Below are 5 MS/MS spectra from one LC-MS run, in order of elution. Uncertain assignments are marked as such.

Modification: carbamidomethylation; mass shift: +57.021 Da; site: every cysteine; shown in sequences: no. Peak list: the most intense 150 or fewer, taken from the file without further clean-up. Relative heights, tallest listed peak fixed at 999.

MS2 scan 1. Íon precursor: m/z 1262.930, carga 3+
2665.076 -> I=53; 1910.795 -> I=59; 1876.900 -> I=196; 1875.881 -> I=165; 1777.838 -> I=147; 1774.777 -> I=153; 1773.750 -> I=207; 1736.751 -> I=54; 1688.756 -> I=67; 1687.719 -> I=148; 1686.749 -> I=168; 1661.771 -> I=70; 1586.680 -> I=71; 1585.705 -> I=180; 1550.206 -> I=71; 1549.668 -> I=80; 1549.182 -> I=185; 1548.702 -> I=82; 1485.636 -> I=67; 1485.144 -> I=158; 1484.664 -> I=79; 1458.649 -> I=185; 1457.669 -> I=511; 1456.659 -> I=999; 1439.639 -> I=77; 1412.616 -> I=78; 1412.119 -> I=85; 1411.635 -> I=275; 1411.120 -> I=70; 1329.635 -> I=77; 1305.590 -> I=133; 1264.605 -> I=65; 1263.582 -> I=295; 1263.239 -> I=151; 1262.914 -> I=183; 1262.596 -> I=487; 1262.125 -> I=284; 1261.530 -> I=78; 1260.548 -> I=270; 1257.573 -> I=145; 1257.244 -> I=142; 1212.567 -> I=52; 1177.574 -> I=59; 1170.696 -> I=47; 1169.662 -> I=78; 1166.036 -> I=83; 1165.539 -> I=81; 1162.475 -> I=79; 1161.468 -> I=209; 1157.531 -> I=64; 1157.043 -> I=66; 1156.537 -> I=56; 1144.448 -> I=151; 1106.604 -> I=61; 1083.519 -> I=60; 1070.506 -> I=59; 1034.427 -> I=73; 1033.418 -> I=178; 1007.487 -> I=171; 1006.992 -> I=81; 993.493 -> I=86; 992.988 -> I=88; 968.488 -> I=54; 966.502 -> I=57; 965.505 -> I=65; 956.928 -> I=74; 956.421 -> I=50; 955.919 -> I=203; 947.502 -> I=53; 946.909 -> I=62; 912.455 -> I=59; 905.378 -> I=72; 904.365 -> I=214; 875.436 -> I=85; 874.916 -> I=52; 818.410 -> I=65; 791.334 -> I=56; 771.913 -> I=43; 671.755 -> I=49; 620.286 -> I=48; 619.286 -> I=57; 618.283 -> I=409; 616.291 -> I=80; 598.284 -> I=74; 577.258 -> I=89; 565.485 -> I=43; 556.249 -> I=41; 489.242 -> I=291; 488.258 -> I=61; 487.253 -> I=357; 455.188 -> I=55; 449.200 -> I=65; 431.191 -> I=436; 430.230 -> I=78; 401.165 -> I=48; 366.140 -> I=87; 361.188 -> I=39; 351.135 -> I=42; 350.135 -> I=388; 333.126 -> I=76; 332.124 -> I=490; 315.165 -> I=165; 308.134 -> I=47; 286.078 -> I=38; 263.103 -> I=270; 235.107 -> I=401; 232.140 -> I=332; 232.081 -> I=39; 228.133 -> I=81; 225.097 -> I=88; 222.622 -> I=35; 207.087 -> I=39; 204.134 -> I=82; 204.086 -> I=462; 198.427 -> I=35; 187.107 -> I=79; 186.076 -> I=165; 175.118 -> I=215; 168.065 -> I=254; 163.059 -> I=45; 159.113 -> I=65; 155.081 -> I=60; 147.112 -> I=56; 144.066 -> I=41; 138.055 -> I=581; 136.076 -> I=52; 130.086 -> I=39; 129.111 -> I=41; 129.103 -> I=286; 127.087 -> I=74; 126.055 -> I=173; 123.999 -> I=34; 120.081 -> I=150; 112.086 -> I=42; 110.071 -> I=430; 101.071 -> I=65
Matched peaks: 101.071 = imm(Q); 110.071 = imm(H); 112.086 = imm(R-NH3); 120.081 = imm(F); 159.113 = SV-CO internal; 175.118 = y1; 187.107 = SV internal; 207.087 = HS-H2O internal; 225.097 = HS internal; 228.133 = VQ internal; 232.140 = y2; 235.107 = a2; 263.103 = b2; 315.165 = SVQ internal; 332.124 = b3-H2O; 333.126 = b3-H2O 13C; 350.135 = b3; 351.135 = b3 13C; 361.188 = y3; 431.191 = b4-H2O; 449.200 = b4; 455.188 = HSTE internal; 489.242 = y5; 577.258 = b5; 618.283 = y6; 619.286 = y6 13C; 904.365 = y9; 946.909 = y18-H2O²⁺; 947.502 = b8-H2O; 955.919 = y18²⁺; 956.421 = y18²⁺ 13C; 956.928 = y18²⁺ 13C2; 965.505 = b8; 966.502 = b8 13C; 1006.992 = b17²⁺; 1007.487 = b17²⁺ 13C; 1033.418 = y10; 1034.427 = y10 13C; 1144.448 = y11-NH3; 1156.537 = b20-H2O²⁺; 1157.043 = b20-H2O²⁺ 13C; 1161.468 = y11; 1162.475 = y11 13C; 1165.539 = b20²⁺; 1166.036 = b20²⁺ 13C; 1177.574 = b10; 1260.548 = y12; 1262.596 = precursor³⁺; 1411.120 = y26²⁺; 1439.639 = y14-NH3; 1456.659 = y14; 1457.669 = y14 13C; 1484.664 = y27²⁺; 1548.702 = y28²⁺; 1585.705 = y15; 1686.749 = y16; 1688.756 = b14-NH3; 1773.750 = y17; 1777.838 = b32²⁺; 1875.881 = b16; 1876.900 = b16 13C
Best match: DFSVQIKFPDREENAVHSTEPVVQENGDEAGEGR with an M+1 precursor, 0.45 or DFSVQIKFPDREEN[Deamidated]AVHSTEPVVQENGDEAGEGR, 0.40
Source protein: Vigilin (HDLBP, Q00341); Position in protein: 902-935

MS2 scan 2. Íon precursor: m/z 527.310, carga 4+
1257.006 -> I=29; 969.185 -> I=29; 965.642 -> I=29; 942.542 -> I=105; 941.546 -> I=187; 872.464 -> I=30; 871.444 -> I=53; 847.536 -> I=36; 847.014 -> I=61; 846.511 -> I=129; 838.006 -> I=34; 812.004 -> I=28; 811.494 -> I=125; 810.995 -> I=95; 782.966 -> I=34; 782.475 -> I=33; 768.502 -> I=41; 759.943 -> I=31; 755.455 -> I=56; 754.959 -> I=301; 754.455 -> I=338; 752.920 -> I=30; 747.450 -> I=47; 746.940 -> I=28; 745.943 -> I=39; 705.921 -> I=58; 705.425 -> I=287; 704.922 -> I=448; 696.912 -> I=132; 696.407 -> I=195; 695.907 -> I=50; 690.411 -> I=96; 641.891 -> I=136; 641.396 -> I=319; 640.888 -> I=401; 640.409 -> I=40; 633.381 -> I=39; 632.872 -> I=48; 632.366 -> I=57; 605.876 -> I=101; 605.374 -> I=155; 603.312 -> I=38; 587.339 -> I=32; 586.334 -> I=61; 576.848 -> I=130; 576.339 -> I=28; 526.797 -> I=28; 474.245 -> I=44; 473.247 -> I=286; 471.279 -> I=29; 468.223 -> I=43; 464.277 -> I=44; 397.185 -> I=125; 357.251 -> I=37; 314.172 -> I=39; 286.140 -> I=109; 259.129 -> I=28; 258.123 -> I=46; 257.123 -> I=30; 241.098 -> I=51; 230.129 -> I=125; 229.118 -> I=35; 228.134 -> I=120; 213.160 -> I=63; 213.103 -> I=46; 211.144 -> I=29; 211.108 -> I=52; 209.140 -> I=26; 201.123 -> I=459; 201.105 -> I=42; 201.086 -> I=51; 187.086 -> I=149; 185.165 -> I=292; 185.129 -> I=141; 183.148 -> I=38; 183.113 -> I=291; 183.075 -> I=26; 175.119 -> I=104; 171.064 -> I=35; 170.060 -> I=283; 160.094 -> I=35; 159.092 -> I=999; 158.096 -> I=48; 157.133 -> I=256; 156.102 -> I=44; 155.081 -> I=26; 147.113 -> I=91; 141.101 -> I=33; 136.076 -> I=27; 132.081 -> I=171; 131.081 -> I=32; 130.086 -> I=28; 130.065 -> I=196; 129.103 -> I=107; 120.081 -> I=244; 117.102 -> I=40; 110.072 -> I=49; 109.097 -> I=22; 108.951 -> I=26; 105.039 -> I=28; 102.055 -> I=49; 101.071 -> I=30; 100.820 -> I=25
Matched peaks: 101.071 = imm(Q); 102.055 = a1; 129.103 = y1-H2O; 130.086 = y1-NH3; 147.113 = y1; 157.133 = AL-CO internal; 159.092 = imm(W); 160.094 = imm(W) 13C; 183.148 = PL-CO internal; 185.129 = AL internal; 185.165 = LV-CO internal; 201.123 = a2; 211.108 = b2-H2O; 211.144 = PL internal; 213.160 = LV internal; 228.134 = VQ internal; 229.118 = b2; 230.129 = WA-CO internal; 257.123 = QAG internal; 258.123 = WA internal; 357.251 = y3; 397.185 = b3-H2O; 468.223 = b4-H2O; 605.374 = y11²⁺; 605.876 = y11²⁺ 13C; 640.888 = y12²⁺; 695.907 = y13-H2O²⁺; 696.407 = y13-NH3²⁺; 696.912 = y13-NH3²⁺ 13C; 704.922 = y13²⁺; 705.425 = y13²⁺ 13C; 705.921 = y13²⁺ 13C2; 745.943 = y14-NH3²⁺; 754.455 = y14²⁺; 754.959 = y14²⁺ 13C; 755.455 = y14²⁺ 13C2; 768.502 = y7; 810.995 = y15²⁺; 811.494 = y15²⁺ 13C; 838.006 = y16-NH3²⁺; 846.511 = y16²⁺; 847.014 = y16²⁺ 13C
Best match: EVWALVQAGIRDGVVRPLK, 0.99
Backbone bonds with an ion: 10 of 18; Source protein: Fatty acid synthase (FASN, P49327); Position in protein: 1809-1827

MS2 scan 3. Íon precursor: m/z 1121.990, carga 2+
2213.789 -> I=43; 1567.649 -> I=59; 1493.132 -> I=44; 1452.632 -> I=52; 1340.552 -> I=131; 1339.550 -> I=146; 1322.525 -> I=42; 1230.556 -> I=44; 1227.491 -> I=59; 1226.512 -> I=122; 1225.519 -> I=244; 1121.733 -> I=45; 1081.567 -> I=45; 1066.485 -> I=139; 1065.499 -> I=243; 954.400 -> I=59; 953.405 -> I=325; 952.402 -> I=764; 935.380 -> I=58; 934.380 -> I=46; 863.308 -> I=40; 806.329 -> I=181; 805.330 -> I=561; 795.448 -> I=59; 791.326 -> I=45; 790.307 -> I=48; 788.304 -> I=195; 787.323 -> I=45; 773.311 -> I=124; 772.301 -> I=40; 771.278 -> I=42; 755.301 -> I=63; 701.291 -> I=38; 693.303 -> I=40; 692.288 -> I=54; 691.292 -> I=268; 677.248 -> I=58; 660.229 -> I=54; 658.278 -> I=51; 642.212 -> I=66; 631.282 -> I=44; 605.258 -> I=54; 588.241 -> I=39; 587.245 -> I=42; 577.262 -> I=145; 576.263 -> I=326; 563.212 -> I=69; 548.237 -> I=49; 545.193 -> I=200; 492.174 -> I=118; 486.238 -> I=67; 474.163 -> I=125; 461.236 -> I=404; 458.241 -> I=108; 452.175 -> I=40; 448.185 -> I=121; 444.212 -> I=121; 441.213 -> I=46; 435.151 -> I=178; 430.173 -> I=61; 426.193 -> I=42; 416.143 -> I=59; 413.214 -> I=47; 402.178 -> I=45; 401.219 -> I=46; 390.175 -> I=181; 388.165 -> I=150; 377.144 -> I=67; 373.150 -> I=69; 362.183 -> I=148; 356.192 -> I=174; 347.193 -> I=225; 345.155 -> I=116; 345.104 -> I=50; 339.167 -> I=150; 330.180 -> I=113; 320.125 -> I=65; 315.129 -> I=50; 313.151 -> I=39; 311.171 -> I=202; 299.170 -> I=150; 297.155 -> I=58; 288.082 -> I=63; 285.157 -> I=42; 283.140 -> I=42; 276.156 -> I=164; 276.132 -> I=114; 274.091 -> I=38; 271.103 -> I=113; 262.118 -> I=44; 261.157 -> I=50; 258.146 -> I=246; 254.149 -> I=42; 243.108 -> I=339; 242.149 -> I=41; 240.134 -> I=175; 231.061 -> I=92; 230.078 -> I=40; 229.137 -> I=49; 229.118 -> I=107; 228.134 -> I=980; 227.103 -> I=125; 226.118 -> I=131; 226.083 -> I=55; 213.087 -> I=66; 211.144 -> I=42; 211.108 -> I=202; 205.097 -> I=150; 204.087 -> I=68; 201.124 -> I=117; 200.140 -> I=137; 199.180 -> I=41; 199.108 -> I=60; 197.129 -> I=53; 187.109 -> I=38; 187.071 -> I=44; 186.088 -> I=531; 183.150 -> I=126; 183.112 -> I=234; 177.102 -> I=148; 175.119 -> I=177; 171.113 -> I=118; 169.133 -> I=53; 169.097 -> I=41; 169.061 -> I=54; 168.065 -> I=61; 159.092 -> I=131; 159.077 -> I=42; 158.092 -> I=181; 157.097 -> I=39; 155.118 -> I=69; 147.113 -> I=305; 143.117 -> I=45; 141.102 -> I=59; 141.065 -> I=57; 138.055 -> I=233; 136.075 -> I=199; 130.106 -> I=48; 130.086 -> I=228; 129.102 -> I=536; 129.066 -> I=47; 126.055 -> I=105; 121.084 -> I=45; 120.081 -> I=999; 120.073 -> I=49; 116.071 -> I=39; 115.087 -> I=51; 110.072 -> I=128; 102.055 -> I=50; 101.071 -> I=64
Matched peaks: 101.071 = AG-CO internal; 102.055 = imm(E); 120.081 = imm(F); 121.084 = imm(F) 13C; 129.066 = AG internal; 129.102 = y1-H2O; 130.086 = y1-NH3; 130.106 = y1-H2O 13C; 147.113 = y1; 158.092 = NA-CO internal; 177.102 = GF-CO internal; 186.088 = NA internal; 200.140 = a2; 201.124 = DL-CO internal; 205.097 = GF internal; 211.108 = b2-NH3; 228.134 = b2; 229.118 = DL internal; 229.137 = b2 13C; 230.078 = ND internal; 231.061 = DD internal; 243.108 = NAG internal; 258.146 = y2-H2O; 262.118 = FN internal; 276.132 = AGF internal; 276.156 = y2; 288.082 = GDD internal; 299.170 = b3; 315.129 = NAE internal; 320.125 = FGD internal; 339.167 = b4-NH3; 345.104 = NDD internal; 347.193 = y3; 356.192 = b4; 377.144 = FND internal; 388.165 = LNC internal; 390.175 = NAGF internal; 416.143 = DDNA internal; 435.151 = FGDD internal; 444.212 = y4-NH3; 461.236 = y4; 486.238 = b5-NH3; 492.174 = FNDD internal; 576.263 = y5; 577.262 = y5 13C; 658.278 = b7-NH3; 691.292 = y6; 773.311 = b8-NH3; 787.323 = y7-H2O; 788.304 = y7-NH3; 805.330 = y7; 806.329 = y7 13C; 934.380 = y8-H2O; 935.380 = y8-NH3; 952.402 = y8; 953.405 = y8 13C; 954.400 = y8 13C2; 1065.499 = y9; 1225.519 = y10; 1226.512 = y10 13C; 1322.525 = y11-NH3; 1339.550 = y11; 1340.552 = y11 13C; 1452.632 = y12; 1567.649 = y13
Best match: INAGFGDDLNCIFNDDNAEK with an M+1 precursor, 0.90
Backbone bonds with an ion: 16 of 19; Source protein: DNA-directed RNA polymerase II subunit RPB1 (POLR2A, P24928); Position in protein: 1235-1254

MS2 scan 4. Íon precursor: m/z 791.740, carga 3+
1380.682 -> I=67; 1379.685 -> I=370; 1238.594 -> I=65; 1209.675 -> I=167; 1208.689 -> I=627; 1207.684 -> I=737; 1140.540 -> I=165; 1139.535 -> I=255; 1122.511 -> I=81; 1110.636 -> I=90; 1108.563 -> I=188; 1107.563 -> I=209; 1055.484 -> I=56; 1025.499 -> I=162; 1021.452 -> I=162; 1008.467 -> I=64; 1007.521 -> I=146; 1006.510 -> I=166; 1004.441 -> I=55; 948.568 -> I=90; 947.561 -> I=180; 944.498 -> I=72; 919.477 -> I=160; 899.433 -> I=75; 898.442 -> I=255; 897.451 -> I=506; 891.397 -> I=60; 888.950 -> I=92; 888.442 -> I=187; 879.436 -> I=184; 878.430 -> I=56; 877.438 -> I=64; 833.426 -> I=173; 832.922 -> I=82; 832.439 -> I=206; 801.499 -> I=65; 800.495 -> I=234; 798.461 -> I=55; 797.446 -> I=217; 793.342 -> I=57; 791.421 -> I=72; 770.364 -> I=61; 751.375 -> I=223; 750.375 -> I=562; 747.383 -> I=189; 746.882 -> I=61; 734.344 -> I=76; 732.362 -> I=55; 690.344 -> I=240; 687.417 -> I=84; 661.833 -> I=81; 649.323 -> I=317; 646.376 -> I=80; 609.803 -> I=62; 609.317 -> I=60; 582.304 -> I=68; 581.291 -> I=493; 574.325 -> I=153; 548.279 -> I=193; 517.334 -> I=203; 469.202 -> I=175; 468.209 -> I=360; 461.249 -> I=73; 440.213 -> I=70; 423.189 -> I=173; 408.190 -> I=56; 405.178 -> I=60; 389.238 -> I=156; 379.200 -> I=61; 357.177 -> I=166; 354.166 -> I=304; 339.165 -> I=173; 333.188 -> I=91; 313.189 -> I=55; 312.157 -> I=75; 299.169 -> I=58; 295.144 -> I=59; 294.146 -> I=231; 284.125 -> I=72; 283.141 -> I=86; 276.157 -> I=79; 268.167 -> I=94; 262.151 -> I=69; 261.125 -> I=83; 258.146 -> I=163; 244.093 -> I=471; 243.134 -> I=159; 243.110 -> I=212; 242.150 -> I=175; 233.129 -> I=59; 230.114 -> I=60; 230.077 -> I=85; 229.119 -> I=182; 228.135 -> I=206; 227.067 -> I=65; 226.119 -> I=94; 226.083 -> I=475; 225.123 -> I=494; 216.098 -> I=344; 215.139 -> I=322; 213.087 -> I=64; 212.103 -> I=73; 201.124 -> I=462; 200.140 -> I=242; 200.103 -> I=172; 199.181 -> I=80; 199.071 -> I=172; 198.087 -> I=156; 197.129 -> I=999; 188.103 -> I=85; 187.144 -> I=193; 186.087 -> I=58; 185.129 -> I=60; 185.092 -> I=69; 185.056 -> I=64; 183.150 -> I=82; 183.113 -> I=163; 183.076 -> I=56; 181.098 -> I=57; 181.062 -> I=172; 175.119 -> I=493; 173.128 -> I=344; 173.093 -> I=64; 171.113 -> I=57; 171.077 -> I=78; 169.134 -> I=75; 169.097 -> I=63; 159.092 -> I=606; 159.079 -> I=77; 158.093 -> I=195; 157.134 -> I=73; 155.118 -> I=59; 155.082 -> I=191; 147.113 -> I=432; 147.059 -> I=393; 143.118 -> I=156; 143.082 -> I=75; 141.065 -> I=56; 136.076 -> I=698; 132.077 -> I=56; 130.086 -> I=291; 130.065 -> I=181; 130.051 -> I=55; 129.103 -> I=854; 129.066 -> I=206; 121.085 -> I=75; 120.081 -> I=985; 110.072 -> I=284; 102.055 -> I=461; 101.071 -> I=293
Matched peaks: 101.071 = imm(Q); 102.055 = imm(E); 129.103 = y1-H2O; 130.065 = y2-NH3²⁺; 130.086 = y1-NH3; 147.113 = y1; 159.092 = imm(W); 197.129 = a2; 225.123 = b2; 258.146 = y2-H2O; 276.157 = y2; 313.189 = LQA internal; 339.165 = IEN-H2O internal; 354.166 = b3; 357.177 = IEN internal; 389.238 = y3; 440.213 = a4; 468.209 = b4; 517.334 = y4; 581.291 = b5; 609.317 = y10-H2O²⁺; 609.803 = y10-NH3²⁺; 646.376 = y5; 661.833 = y11²⁺; 690.344 = y12²⁺; 746.882 = y13²⁺; 832.922 = y15²⁺; 888.442 = y16-NH3²⁺; 888.950 = y16-NH3²⁺ 13C; 919.477 = y7; 944.498 = y17-H2O²⁺; 1006.510 = y8; 1007.521 = y8 13C; 1107.563 = y9; 1108.563 = y9 13C; 1379.685 = y12; 1380.682 = y12 13C
Best match: [Gln->pyro-Glu]-QIENLQATLGSQTSSWEKLEK, 0.99
Backbone bonds with an ion: 16 of 20; Source protein: TATA element modulatory factor (TMF1, P82094); Position in protein: 774-794

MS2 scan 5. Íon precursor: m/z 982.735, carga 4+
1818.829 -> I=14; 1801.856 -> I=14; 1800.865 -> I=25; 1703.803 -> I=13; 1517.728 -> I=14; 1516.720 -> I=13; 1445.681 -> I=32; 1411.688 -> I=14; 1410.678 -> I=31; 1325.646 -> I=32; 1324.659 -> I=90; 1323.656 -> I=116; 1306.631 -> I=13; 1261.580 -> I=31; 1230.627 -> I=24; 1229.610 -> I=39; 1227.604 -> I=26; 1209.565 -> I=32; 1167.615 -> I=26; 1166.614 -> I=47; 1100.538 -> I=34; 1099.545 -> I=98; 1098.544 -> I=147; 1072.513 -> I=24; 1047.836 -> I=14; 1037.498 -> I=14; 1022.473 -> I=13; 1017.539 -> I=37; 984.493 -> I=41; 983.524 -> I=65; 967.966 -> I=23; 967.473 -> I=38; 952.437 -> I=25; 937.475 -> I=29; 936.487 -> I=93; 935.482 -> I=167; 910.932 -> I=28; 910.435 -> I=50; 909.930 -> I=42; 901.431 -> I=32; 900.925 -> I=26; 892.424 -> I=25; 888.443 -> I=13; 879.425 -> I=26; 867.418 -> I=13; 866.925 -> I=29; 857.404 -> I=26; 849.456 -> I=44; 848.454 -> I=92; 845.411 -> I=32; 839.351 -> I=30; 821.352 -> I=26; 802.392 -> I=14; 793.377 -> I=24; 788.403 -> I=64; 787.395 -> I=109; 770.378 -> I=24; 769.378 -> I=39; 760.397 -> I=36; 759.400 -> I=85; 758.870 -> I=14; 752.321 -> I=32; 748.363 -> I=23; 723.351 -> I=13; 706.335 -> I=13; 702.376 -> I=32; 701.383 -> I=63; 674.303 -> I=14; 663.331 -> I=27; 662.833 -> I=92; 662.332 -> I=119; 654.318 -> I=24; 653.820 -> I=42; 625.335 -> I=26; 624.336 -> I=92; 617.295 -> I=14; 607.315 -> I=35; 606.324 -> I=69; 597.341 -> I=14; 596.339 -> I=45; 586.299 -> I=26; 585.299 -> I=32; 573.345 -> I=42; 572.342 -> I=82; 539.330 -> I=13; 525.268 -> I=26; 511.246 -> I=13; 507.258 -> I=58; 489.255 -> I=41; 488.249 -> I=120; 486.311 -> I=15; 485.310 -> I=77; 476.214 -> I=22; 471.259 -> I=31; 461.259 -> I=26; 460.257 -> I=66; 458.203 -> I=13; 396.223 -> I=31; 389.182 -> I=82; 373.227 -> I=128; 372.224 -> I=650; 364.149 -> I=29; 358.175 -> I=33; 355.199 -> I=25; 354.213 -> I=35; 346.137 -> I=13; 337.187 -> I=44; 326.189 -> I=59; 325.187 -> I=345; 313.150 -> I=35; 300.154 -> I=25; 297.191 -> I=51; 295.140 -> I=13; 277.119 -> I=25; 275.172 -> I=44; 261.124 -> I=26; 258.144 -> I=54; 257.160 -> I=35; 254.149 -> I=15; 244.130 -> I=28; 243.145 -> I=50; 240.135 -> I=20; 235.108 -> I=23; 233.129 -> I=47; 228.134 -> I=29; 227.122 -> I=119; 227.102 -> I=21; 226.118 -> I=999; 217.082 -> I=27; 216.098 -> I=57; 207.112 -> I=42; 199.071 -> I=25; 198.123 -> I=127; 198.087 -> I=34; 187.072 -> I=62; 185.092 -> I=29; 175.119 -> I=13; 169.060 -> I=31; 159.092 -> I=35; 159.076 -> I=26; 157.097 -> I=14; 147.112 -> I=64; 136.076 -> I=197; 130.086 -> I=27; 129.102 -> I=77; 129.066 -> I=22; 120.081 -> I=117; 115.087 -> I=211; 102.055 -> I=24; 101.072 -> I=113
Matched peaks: 101.072 = imm(Q); 102.055 = a1; 120.081 = imm(F); 129.102 = y1-H2O; 130.086 = y1-NH3; 136.076 = imm(Y); 147.112 = y1; 157.097 = SP-CO internal; 159.076 = a2; 169.060 = b2-H2O; 185.092 = SP internal; 187.072 = b2; 198.087 = SQ-H2O internal; 198.123 = PQ-CO internal; 199.071 = SE-H2O internal; 207.112 = SF-CO internal; 216.098 = SQ internal; 217.082 = SE internal; 226.118 = PQ internal; 227.122 = PQ internal 13C; 228.134 = QV internal; 233.129 = YP-CO internal; 235.108 = SF internal; 257.160 = y2-H2O; 258.144 = y2-NH3; 261.124 = YP internal; 275.172 = y2; 277.119 = FE internal; 295.140 = QSP-H2O internal; 300.154 = b3; 313.150 = QSP internal; 325.187 = PQV internal; 326.189 = PQV internal 13C; 354.213 = y3-H2O; 355.199 = y3-NH3; 358.175 = YPP internal; 364.149 = SFE internal; 372.224 = y3; 373.227 = y3 13C; 389.182 = PQY internal; 396.223 = GLPQ internal; 471.259 = PPYL internal; 476.214 = SPQY internal; 485.310 = y4; 486.311 = y4 13C; 488.249 = PQVY internal; 489.255 = PQVY internal 13C; 507.258 = b5-H2O; 525.268 = b5; 572.342 = y5; 573.345 = y5 13C; 585.299 = PQVYP internal; 596.339 = a6; 597.341 = a6 13C; 606.324 = b6-H2O; 607.315 = b6-NH3; 624.336 = b6; 625.335 = b6 13C; 653.820 = y11-NH3²⁺; 654.318 = y11-NH3²⁺ 13C; 662.332 = y11²⁺; 662.833 = y11²⁺ 13C; 663.331 = y11²⁺ 13C2; 701.383 = y6; 748.363 = PPYLNY internal; 752.321 = PQYSFE internal; 759.400 = a7; 760.397 = a7 13C; 769.378 = b7-H2O; 770.378 = b7-H2O 13C; 787.395 = b7; 788.403 = b7 13C; 848.454 = y7; 849.456 = y7 13C; 935.482 = y8; 936.487 = y8 13C; 1047.836 = y27³⁺; 1098.544 = y9; 1099.545 = y9 13C; 1209.565 = y10-NH3; 1306.631 = y11-NH3; 1323.656 = y11; 1324.659 = y11 13C; 1410.678 = y12; 1411.688 = y12 13C; 1517.728 = b13-NH3
Best match: EGLPQVYPPYLNYLRPDSEASQSPQYSFESLPQK, 0.90
Backbone bonds with an ion: 16 of 33; Source protein: Progesterone receptor (PGR, P06401); Position in protein: 532-565

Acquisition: The sample under study is from Homo sapiens. Conditions of this sample: strain: ZR-75-1; material: cultured breast cancer cells; health: breast carcinoma cell line; method: label-free LC-MS/MS, Q Exactive. The protease used was trypsin. Fragmented by HCD.